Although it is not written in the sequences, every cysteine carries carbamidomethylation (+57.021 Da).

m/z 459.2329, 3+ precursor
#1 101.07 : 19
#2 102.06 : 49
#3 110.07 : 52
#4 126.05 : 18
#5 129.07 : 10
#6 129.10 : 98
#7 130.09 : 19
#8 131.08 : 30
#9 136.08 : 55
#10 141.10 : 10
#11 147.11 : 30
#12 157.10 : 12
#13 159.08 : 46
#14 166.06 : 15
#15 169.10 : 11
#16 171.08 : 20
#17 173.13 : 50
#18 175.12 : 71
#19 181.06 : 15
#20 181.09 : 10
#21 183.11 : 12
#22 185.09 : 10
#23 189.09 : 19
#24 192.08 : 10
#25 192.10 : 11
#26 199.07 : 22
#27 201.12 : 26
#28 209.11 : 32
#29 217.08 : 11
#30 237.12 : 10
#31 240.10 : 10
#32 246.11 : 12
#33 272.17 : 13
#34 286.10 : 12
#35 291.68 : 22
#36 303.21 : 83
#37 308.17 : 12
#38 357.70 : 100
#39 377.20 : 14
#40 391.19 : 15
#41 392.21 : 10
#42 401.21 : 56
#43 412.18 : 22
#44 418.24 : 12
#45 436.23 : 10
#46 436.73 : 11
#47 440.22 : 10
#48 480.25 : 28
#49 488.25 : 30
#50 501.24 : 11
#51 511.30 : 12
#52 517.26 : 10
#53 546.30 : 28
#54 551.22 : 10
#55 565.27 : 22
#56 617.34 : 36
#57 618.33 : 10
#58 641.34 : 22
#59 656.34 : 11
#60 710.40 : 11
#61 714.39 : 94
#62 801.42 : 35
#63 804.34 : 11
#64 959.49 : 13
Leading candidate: ESSLSASPAQDKR (0.99)
Mods: none
Formula: C55H94N18O23
Monoisotopic mass: 1374.6739 Da
Error: +2.1 ppm
Share of listed intensity explained: 59%
Cleavages seen: 10 of 12
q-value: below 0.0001
Protein: Enhancer of filamentation 1 (NEDD9, Q14511)
Location: 389-401
Protein's organism: Homo sapiens
Measured neutral mass: 1374.677 Da
Annotation:
* 101.07 = imm Q
* 102.06 = a1
* 131.08 = int. SA-CO
* 141.10 = int. PA-CO
* 157.10 = int. SP-CO
* 159.08 = int. SA
* 169.10 = int. PA
* 173.13 = int. SL-CO
* 175.12 = y1
* 183.11 = int. SL-H2O
* 185.09 = int. SP
* 189.09 = a2
* 199.07 = b2-H2O
* 201.12 = int. SL
* 217.08 = b2
* 246.11 = int. SAS
* 286.10 = b3-H2O
* 303.21 = y2
* 357.70 = y6++
* 392.21 = y7-H2O++
* 401.21 = y7++
* 412.18 = int. PAQD
* 418.24 = y3
* 436.73 = y8++
* 480.25 = y9++
* 546.30 = y4
* 617.34 = y5
* 714.39 = y6
* 801.42 = y7
* 959.49 = y9

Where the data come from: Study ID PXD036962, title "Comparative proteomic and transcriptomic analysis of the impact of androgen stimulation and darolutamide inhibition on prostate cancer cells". Species: Homo sapiens. Sample details: strain: VCaP; material: prostate cancer cell line. Cleavage enzyme: trypsin. How were the spectra acquired? On Q Exactive Plus, using HCD.